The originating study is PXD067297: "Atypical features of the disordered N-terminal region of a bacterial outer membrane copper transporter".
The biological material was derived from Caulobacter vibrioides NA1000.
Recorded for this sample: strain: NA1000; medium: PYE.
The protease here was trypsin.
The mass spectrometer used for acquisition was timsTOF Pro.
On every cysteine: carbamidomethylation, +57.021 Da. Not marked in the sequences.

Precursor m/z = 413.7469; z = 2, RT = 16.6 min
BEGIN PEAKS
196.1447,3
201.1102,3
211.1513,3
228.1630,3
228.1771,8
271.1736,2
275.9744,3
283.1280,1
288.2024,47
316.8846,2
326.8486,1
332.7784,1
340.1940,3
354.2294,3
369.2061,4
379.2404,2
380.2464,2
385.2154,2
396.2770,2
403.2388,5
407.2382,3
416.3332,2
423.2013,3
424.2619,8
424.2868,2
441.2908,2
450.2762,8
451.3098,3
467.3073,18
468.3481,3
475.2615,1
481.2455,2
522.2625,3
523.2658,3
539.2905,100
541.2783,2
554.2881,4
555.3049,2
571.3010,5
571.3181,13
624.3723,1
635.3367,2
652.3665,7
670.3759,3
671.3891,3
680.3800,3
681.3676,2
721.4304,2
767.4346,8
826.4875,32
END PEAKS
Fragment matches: y2 = 288.2024; y5 = 571.3181; y6 = 670.3759; b4 = 424.2619; b5 = 539.2905; b6 = 652.3665; y2-NH3 = 271.1736; y3-H2O = 385.2154; y5-NH3 = 554.2881; b4-NH3 = 407.2382; b5-NH3 = 522.2625; b6-NH3 = 635.3367; a2 = 228.1771; p = 826.4875
Leading candidate: RVPADLR 0.95
PTMs: none | Intensity explained: 67% | Protein match: ATP-dependent protease ATPase subunit HslU (hslU, B8GW06) | Order taken from the database: P3-A4